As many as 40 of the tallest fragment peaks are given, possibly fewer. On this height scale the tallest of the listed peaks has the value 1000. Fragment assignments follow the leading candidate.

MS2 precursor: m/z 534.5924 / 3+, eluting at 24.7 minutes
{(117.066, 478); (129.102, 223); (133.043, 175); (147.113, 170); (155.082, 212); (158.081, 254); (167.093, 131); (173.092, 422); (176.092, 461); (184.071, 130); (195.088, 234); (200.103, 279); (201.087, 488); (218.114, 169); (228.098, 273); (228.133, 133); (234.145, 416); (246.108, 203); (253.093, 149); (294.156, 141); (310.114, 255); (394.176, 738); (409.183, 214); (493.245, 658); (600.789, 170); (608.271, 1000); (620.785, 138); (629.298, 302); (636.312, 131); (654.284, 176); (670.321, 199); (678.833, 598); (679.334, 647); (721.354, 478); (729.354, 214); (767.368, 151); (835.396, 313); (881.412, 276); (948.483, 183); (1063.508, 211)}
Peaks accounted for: y1 at 147.113, y2 at 234.145, y3 at 394.176, y4 at 493.245, y5 at 608.271, y6 at 721.354, y7 at 835.396, y8 at 948.483, y9 at 1063.508, y10^2+ at 600.789, y11^2+ at 629.298, y12^2+ at 678.833, y13^2+ at 729.354, b2 at 246.108, b6 at 654.284, b7 at 767.368, b8 at 881.412, y1-H2O at 129.102, y11-NH3^2+ at 620.785, y12-NH3^2+ at 670.321, b2-H2O at 228.098, a1 at 117.066, a2 at 218.114, GH-CO internal at 167.093, GH internal at 195.088, LN internal at 228.133, HD internal at 253.093, VGH internal at 294.156, GHD internal at 310.114, VGHD internal at 409.183, C(cam) immonium at 133.043, y12^2+ 13C at 679.334
Proposed sequence: [+57.0215]-STVGHDLNLDVC[+57.0215]SK, 75% / anything else, 25%
Measured neutral mass: 1600.755 Da

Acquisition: Experimental condition: method: data-dependent acquisition. Enzyme used for proteolysis: trypsin. Frag. method: HCD.